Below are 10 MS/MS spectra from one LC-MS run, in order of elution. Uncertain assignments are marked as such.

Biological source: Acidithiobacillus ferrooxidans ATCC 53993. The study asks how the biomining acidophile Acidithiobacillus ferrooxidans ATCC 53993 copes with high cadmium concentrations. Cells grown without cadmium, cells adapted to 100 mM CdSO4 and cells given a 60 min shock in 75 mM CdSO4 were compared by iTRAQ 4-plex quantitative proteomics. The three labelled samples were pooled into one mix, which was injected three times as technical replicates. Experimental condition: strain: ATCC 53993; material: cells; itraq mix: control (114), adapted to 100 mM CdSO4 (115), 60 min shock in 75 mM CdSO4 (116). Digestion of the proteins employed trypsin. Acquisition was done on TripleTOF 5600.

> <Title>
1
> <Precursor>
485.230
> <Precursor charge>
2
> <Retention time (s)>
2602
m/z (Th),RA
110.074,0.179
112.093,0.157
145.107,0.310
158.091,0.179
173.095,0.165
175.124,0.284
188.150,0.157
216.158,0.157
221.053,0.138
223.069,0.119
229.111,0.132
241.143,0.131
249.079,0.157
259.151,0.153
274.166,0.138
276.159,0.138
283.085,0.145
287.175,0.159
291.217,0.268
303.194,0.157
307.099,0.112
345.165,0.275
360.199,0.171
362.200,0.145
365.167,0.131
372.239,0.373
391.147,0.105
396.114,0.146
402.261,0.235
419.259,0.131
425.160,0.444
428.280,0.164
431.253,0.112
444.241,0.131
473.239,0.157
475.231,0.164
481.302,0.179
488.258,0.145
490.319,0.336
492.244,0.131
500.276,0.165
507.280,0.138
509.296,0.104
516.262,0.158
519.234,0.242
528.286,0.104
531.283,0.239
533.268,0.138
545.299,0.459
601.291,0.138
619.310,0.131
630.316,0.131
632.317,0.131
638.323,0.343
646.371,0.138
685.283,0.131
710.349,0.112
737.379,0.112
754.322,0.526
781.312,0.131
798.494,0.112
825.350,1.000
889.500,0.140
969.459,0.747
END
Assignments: 425.160 [y3]; 754.322 [y6]; 545.299 [b4]; 158.091 [y1-NH3]; 188.150 [a1]; 969.459 [prec]
Peptide matches:
* [iTRAQ4plex]-ATLDTC[Methylthio]R (moderate, 75%)
* another sequence or form (very low, 25%)

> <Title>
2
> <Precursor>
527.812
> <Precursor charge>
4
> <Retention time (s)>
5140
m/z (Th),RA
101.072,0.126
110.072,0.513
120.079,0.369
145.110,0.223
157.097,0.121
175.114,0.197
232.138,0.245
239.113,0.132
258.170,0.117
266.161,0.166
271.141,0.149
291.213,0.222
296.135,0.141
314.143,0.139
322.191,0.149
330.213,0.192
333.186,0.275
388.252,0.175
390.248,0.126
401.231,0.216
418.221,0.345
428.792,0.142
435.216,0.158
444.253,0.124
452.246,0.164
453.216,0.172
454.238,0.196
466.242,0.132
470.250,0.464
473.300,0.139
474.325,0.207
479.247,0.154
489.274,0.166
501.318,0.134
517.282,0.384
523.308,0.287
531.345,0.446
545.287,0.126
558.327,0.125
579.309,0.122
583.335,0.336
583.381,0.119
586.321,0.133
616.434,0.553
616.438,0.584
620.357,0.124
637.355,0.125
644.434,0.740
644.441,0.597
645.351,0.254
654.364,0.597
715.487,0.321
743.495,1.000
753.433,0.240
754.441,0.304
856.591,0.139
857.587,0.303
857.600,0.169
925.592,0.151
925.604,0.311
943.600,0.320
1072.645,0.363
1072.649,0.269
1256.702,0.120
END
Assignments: 232.138 [y2]; 333.186 [y3]; 470.250 [y4]; 583.335 [y5]; 654.364 [y6]; 753.433 [y7]; 418.221 [y12+++]; 474.325 [b2]; 531.345 [b3]; 644.434 [b4]; 743.495 [b5]; 856.591 [b6]; 428.792 [b6++]; 943.600 [b7]; 1072.649 [b8]; 453.216 [y4-NH3]; 925.604 [b7-H2O]; 620.357 [b10-NH3++]; 754.441 [b13-H2O++]; 616.434 [a4]; 523.308 [prec-H2O++++]; 239.113 [int. HT]; 296.135 [int. HTG]; 110.072 [imm(H)]; 145.110 [cleaved tag]
Peptide matches:
* [iTRAQ4plex]-GK[iTRAQ4plex]GIVLSEPSVVAIHTGR (very high, 99%)

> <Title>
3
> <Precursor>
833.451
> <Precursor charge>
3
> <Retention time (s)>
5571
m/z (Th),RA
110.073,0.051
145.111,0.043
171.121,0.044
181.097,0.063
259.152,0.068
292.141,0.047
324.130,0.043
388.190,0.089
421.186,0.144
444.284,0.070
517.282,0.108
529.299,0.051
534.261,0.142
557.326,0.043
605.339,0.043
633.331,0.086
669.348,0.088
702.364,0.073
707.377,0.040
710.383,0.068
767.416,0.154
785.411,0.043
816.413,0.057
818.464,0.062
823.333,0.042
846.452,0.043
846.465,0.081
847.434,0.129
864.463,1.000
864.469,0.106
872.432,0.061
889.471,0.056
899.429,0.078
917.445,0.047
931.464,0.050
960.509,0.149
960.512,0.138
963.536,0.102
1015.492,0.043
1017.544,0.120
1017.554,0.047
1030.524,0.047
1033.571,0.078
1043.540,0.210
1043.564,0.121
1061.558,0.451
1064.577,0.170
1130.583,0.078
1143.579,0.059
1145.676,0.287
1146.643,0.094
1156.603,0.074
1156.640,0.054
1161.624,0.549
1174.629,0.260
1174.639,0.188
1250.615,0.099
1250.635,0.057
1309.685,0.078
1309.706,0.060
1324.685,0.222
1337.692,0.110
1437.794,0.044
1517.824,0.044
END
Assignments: 444.284 [y4]; 710.383 [y6]; 767.416 [y7]; 864.469 [y8]; 963.536 [y9]; 1064.577 [y10]; 1161.624 [y11]; 1324.685 [y12]; 1437.794 [y13]; 259.152 [b1]; 388.190 [b2]; 846.465 [b4]; 960.512 [b5]; 1061.558 [b6]; 1174.639 [b7]; 1337.692 [b8]; 669.348 [b8++]; 846.452 [y8-H2O]; 847.434 [y8-NH3]; 1043.540 [b6-H2O]; 1156.640 [b7-H2O]; 1517.824 [b10-H2O]; 1146.643 [a7]; 1309.706 [a8]; 292.141 [int. PGH]; 324.130 [int. GHE]; 534.261 [int. PGHEI]; 633.331 [int. PGHEIV]; 702.364 [int. EWK[iTRAQ4plex]N]; 110.073 [imm(H)]
Peptide matches:
* [iTRAQ4plex]-NEWK[iTRAQ4plex]NTLYPTVPGHEIVGR (very high, 99%)

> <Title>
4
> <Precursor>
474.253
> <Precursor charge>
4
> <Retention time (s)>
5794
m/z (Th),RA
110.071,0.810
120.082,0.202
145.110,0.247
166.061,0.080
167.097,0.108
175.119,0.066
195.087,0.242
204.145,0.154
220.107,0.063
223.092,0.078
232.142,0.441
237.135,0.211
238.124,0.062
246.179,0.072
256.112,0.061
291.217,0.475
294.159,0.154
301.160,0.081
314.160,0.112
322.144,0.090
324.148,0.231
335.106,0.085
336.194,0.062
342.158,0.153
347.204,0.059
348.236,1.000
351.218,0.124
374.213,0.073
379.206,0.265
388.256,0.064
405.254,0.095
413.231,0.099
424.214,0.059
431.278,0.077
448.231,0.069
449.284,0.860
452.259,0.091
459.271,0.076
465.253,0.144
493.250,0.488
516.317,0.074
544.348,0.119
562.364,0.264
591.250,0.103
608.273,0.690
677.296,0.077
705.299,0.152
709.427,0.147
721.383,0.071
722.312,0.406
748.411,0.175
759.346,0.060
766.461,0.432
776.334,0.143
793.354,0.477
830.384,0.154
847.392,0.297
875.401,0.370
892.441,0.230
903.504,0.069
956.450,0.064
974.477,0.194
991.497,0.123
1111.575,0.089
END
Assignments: 291.217 [y1]; 348.236 [y2]; 449.284 [y3]; 562.364 [y4]; 709.427 [y5]; 766.461 [y6]; 903.504 [y7]; 452.259 [y7++]; 232.142 [b1]; 379.206 [b2]; 493.250 [b3]; 608.273 [b4]; 722.312 [b5]; 793.354 [b6]; 892.441 [b7]; 991.497 [b8]; 431.278 [y3-H2O]; 544.348 [y4-H2O]; 591.250 [b4-NH3]; 705.299 [b5-NH3]; 776.334 [b6-NH3]; 875.401 [b7-NH3]; 974.477 [b8-NH3]; 204.145 [a1]; 351.218 [a2]; 465.253 [a3]; 195.087 [int. HG]; 237.135 [int. VH]; 110.071 [imm(H)]; 120.082 [imm(F)]; 145.110 [cleaved tag]
Peptide matches:
* [iTRAQ4plex]-SFNDNAVVHGFLTGK[iTRAQ4plex] (very high, 99%)

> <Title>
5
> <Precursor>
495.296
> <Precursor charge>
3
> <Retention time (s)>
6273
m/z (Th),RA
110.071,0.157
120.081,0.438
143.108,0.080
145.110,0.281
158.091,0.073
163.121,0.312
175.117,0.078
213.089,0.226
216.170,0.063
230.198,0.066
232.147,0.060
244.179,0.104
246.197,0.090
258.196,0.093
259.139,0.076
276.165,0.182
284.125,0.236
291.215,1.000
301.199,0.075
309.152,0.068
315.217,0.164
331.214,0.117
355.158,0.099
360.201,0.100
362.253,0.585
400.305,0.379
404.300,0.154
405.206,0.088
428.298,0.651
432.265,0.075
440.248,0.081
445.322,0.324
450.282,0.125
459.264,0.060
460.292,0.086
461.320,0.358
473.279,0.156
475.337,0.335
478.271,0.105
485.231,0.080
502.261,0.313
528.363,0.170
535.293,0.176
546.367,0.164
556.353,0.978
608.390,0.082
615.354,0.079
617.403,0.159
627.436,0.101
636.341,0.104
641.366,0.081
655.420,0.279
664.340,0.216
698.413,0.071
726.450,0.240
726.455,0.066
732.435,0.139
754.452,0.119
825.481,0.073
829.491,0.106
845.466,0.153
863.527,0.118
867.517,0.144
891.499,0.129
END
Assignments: 291.215 [y1]; 362.253 [y2]; 475.337 [y3]; 546.367 [y4]; 617.403 [y5]; 732.435 [y6]; 829.491 [y7]; 258.196 [b1]; 315.217 [b2]; 428.298 [b3]; 556.353 [b4]; 655.420 [b5]; 867.517 [b7]; 528.363 [y4-H2O]; 230.198 [a1]; 400.305 [a3]; 284.125 [int. PDA]; 355.158 [int. PDAA]; 145.110 [cleaved tag]
Peptide matches:
* [iTRAQ4plex]-LGLQVPDAALAK[iTRAQ4plex] (high, 90%)

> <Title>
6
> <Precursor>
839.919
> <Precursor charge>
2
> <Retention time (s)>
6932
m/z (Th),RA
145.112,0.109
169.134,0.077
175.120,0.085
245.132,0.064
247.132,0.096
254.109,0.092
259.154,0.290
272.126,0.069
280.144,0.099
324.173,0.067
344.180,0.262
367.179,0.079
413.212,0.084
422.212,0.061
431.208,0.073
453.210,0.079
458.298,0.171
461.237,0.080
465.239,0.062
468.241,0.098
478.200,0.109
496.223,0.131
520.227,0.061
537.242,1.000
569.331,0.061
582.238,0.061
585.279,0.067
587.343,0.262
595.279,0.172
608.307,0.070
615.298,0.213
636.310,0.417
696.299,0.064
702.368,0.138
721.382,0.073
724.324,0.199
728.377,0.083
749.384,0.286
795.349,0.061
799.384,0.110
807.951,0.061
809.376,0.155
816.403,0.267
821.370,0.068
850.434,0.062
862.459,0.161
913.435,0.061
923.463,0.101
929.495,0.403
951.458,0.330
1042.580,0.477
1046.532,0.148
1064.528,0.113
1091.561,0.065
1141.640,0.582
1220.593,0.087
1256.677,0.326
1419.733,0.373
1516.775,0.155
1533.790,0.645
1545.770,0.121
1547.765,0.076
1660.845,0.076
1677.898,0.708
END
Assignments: 175.120 [y1]; 1046.532 [y10]; 862.459 [b7]; 1141.640 [y11-H2O]; 702.368 [b5-H2O]
Peptide matches:
* [iTRAQ4plex]-M[Oxidation]LDISAAEIVETAR (low, 60%)
* another sequence or form (low, 40%)

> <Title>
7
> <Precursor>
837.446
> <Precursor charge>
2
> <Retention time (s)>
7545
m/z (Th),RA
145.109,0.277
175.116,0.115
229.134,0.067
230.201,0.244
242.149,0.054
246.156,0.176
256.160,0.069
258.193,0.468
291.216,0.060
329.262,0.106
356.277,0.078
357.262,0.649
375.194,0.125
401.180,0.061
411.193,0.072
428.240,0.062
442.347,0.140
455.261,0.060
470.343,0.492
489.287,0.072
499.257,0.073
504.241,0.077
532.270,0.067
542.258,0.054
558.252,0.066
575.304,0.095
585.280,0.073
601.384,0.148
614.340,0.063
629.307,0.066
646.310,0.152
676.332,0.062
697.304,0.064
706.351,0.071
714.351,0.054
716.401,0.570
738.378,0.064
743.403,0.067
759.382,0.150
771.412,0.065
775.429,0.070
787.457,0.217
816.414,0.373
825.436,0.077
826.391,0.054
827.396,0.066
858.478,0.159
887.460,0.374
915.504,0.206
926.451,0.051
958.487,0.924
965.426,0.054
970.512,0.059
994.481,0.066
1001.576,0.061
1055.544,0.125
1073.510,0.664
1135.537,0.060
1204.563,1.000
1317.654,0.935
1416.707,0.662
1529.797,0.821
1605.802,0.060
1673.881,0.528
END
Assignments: 175.116 [y1]; 246.156 [y2]; 375.194 [y3]; 504.241 [y4]; 646.310 [y6]; 759.382 [y7]; 816.414 [y8]; 887.460 [y9]; 958.487 [y10]; 1073.510 [y11]; 1204.563 [y12]; 1317.654 [y13]; 1416.707 [y14]; 258.193 [b1]; 357.262 [b2]; 470.343 [b3]; 601.384 [b4]; 716.401 [b5]; 787.457 [b6]; 858.478 [b7]; 915.504 [b8]; 558.252 [y5-NH3]; 230.201 [a1]; 329.262 [a2]; 442.347 [a3]; 1673.881 [prec]; 242.149 [int. AGL]; 145.109 [cleaved tag]
Peptide matches:
* [iTRAQ4plex]-LVLMDAAGLAAEEAR (very high, 99%)

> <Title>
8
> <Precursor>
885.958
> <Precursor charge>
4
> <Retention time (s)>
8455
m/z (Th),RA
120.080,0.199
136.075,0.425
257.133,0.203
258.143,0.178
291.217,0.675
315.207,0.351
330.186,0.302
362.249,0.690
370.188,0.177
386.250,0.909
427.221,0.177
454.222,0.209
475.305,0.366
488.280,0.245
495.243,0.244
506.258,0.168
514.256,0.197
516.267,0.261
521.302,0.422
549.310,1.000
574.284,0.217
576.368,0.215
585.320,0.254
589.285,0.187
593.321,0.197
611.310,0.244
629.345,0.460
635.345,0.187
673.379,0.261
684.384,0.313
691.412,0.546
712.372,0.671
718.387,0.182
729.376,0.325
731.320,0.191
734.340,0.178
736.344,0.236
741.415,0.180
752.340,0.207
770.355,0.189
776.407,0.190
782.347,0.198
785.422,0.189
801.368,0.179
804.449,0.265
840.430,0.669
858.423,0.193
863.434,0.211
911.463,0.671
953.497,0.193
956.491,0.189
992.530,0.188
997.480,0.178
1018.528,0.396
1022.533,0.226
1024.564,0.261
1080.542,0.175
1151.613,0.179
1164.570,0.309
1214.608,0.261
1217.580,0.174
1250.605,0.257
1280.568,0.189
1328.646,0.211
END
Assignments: 291.217 [y1]; 362.249 [y2]; 691.412 [y5]; 315.207 [b2]; 386.250 [b3]; 549.310 [b4]; 712.372 [b5]; 840.430 [b6]; 911.463 [b7]; 1024.564 [b8]; 488.280 [y8-NH3++]; 1250.605 [y22-NH3++]; 684.384 [a5]; 120.080 [imm(F)]; 136.075 [imm(Y)]
Peptide matches:
* [iTRAQ4plex]-GIAYYQAIQGAQENPRPAEEAFSTLDTLAK[iTRAQ4plex] (high, 90%)

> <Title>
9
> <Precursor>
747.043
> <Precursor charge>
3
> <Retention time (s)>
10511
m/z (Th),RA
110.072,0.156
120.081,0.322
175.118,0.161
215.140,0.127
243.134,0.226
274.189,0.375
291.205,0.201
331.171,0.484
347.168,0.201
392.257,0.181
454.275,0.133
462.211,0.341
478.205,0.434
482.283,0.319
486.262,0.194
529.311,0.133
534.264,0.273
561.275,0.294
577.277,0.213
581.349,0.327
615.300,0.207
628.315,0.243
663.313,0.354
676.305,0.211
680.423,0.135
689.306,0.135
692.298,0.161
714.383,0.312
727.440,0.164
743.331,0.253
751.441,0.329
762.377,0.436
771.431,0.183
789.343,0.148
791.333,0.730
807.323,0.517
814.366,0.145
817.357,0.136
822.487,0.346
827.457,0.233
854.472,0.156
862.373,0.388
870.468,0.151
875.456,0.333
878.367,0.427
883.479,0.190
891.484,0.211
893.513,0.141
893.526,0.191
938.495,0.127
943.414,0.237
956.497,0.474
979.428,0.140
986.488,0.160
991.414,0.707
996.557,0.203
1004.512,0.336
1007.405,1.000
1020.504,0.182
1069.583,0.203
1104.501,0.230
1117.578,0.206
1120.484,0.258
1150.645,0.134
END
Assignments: 175.118 [y1]; 883.479 [y7]; 996.557 [y8]; 1004.512 [y17++]; 347.168 [b2]; 478.205 [b3]; 689.306 [b5]; 817.357 [b6]; 938.495 [y16-NH3++]; 120.081 [imm(F)]
Peptide matches:
* [iTRAQ4plex]-SDMPNQVNNVLGFPFLFR (high, 90%)

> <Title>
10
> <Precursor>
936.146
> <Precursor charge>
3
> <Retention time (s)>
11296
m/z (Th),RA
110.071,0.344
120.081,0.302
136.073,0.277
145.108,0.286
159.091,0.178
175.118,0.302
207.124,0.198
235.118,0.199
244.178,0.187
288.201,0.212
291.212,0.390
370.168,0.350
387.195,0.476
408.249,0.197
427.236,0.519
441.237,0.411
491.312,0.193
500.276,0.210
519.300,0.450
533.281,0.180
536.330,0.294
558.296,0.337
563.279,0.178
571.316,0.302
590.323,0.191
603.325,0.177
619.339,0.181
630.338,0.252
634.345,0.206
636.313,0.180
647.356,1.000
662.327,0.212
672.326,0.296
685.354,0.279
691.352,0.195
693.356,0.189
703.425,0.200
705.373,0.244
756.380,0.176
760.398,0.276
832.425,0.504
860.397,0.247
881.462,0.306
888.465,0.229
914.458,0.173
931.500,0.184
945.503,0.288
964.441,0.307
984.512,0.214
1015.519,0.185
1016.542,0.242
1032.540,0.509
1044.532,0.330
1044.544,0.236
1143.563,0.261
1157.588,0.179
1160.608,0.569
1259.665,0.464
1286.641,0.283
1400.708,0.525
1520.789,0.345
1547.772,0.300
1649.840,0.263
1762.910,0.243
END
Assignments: 175.118 [y1]; 387.195 [y3]; 500.276 [y4]; 571.316 [y5]; 685.354 [y6]; 832.425 [y7]; 945.503 [y8]; 1032.540 [y9]; 1160.608 [y10]; 1259.665 [y11]; 630.338 [y11++]; 1520.789 [y13]; 1649.840 [y14]; 1762.910 [y15]; 244.178 [b1]; 519.300 [b3]; 647.356 [b4]; 881.462 [b6]; 441.237 [b6++]; 1044.544 [b7]; 1286.641 [b9]; 1400.708 [b10]; 1547.772 [b11]; 370.168 [y3-NH3]; 1015.519 [y9-NH3]; 1143.563 [y10-NH3]; 491.312 [a3]; 1016.542 [a7]; 207.124 [int. PH-CO]; 235.118 [int. PH]; 110.071 [imm(H)]; 120.081 [imm(F)]; 136.073 [imm(Y)]; 145.108 [cleaved tag]
Peptide matches:
* [iTRAQ4plex]-VFQQPHYLENFVQSIFNAIPDR (very high, 99%)